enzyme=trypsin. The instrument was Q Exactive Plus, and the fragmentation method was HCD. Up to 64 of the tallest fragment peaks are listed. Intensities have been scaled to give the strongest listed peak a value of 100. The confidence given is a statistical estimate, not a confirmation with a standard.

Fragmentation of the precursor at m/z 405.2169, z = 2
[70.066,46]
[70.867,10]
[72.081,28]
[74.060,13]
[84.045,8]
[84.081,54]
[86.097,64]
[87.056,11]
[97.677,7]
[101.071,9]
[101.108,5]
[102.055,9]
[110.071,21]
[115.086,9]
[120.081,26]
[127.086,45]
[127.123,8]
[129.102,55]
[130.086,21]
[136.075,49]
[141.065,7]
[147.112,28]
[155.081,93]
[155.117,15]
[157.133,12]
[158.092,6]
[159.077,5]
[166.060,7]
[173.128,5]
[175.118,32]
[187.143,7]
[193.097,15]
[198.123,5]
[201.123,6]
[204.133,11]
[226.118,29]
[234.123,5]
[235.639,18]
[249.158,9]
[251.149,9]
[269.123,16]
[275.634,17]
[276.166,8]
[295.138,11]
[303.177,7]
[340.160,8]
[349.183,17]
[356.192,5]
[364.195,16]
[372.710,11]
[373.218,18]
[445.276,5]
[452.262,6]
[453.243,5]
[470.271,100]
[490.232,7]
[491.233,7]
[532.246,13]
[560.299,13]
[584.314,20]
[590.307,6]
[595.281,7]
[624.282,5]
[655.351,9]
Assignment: [Delta:H(2)C(2)]-AGANPPTR
Confidence in the match: 0.85
Lower-ranked matches: anything else (0.15)
Calculated monoisotopic mass: 808.4192 Da; Intensity explained: 41%; Backbone bonds with an ion: 6 of 7; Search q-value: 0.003; Measured neutral mass: 808.419 Da; Residues the ladder does not order: A1-G2
Peak identities:
imm. P	70.07
imm. T	74.06
imm. N	87.06
a2+	127.09
b2+	155.08
y1-NH3+	158.09
y1+	175.12
a3+	198.12
b3+	226.12
y4++	235.64
y2+	276.17
b4+	340.16
y3-NH3+	356.19
y3+	373.22
y4-H2O+	452.26
y4-NH3+	453.24
y4+	470.27
y5+	584.31
y6+	655.35